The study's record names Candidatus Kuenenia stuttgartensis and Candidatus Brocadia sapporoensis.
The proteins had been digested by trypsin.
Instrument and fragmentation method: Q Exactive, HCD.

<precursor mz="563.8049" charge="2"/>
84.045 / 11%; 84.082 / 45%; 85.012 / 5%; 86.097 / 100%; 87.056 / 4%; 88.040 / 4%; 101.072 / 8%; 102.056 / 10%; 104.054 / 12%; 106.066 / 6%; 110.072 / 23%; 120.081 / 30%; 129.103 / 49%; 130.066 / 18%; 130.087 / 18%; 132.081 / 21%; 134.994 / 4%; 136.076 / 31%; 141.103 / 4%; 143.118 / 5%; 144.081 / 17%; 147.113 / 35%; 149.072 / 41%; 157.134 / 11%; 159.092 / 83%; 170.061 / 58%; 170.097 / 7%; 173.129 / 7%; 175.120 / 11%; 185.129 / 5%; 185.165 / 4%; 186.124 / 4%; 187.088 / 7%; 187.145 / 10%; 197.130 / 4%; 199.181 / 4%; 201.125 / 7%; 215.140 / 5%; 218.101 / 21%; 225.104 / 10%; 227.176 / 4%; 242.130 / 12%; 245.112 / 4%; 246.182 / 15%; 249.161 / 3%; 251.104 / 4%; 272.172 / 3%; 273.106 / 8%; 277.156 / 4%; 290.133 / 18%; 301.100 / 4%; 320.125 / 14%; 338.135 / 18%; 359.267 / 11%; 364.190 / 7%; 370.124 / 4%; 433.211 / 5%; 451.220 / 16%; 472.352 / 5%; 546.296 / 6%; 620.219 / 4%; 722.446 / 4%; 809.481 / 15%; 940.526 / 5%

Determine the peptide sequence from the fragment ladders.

The 2+ precursor at m/z 563.8049 corresponds to a neutral mass of 1125.595 Da.

Beginning at water plus a proton (19.018), read the y ions from the C-terminus:
y1 147.113: +128.095 = K
y2 246.182: +99.069 = V
y3 359.267: +113.085 = L/I
y4 472.352: +113.085 = L/I
y6 722.446: +250.094 = maybe S + Y; order not shown
y7 809.481: +87.035 = S
y8 940.526: +131.045 = M
Spacing between the final y ion and MH+: 186.08 = W

That gives WMS[gap 250.094]LLVK; these steps do not settle the rest. I and L are not distinguished.

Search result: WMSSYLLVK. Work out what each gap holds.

SY weighs 250.095, for the gap of 250.094.
Calculated mass 1125.589 Da; observed 1125.595 Da.

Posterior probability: 0.99
Assigned peaks:
ion	m/z
immonium K-NH3	84.08
immonium L/I	86.10
immonium M	104.05
y1-H2O	129.10
y1-NH3	130.09
immonium Y	136.08
y1	147.11
immonium W	159.09
y2	246.18
a2	290.13
internal-SSY-H2O	320.13
internal-SSY	338.14
y3	359.27
internal-SYL	364.19
internal-SSYL	451.22
y4	472.35
y6	722.45
y7	809.48
y8	940.53